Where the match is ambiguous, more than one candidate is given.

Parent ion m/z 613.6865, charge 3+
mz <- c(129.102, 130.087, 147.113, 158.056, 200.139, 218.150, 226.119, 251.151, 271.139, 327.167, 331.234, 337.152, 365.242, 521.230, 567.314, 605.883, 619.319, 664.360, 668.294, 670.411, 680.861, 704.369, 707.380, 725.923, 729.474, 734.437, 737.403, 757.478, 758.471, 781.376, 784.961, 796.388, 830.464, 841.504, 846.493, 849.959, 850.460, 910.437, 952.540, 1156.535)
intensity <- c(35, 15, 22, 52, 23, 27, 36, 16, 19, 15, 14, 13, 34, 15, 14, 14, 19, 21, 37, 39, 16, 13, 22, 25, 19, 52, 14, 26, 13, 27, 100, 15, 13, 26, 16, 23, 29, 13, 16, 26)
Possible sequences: {"[Carbamyl]-NLTQEQLIRQQLLAK": "high"}
PTMs: carbamylation on the N-terminus
Elemental formula: C79H139N25O25
Calculated monoisotopic mass: 1838.0374 Da
Matched intensity: 47%
Protein match: Pre-mRNA cleavage complex 2 protein Pcf11 (PCF11, O94913)
Location: 197-211
Protein's organism: Homo sapiens
Measured neutral mass: 1838.038 Da
Residues the ladder does not order: Q6-L12
Assigned peaks: 129.102 y1-18; 130.087 y1-17; 147.113 y1; 158.056 b1; 200.139 y2-18; 218.150 y2; 271.139 b2; 331.234 y3; 605.883 y10^2; 670.411 y11^2; 725.923 y12-17^2; 734.437 y12^2; 784.961 y13^2; 841.504 y14^2

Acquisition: The specimen is from Homo sapiens. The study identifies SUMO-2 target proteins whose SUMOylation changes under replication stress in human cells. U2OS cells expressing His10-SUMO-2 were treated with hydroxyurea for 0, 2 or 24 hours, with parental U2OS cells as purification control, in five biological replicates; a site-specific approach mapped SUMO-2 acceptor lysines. The digesting enzyme was trypsin. How were the ions fragmented? By HCD.